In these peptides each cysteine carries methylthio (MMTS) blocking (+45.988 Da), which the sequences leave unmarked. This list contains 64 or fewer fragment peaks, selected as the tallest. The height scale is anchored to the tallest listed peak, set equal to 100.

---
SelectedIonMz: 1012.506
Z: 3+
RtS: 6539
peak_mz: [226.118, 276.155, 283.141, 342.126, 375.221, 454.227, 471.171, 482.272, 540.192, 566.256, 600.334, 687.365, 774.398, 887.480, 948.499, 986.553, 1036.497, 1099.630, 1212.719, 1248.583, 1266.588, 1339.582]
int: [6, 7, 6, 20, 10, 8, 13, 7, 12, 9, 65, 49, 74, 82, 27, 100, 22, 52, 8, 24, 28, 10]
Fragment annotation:
226.118  int(PQ)
276.155  y2
283.141  int(PAN)
342.126  int(PED)
375.221  y3
454.227  int(PQVE)
471.171  int(PEDE)
482.272  int(PANAK)
566.256  b6-H2O
600.334  y5
687.365  y6
774.398  y7
887.480  y8
986.553  y9
1099.630  y10
1212.719  y11
1248.583  b12-H2O
1266.588  b12
Likeliest peptide: ETPANAKPQEEAPEDESLIVISSPQVEK
Est. probability: 90%
Mods: none; Molecular formula: C130H211N33O50; Explained intensity: 89%; From protein: Oxysterol-binding protein homolog 1 (SWH1, P35845); Position in protein: 740-767; Protein's organism: Saccharomyces cerevisiae; Order not shown by the fragments: E1-A12, P13-S17, P24-Q25, E27-K28

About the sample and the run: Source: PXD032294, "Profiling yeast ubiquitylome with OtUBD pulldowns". Species sampled: Saccharomyces cerevisiae. Sample conditions: material: whole cell lysate, affinity pulldown eluate; medium: YPD; time: mid-exponential phase. Digestion: trypsin. Spectra were acquired on Q Exactive.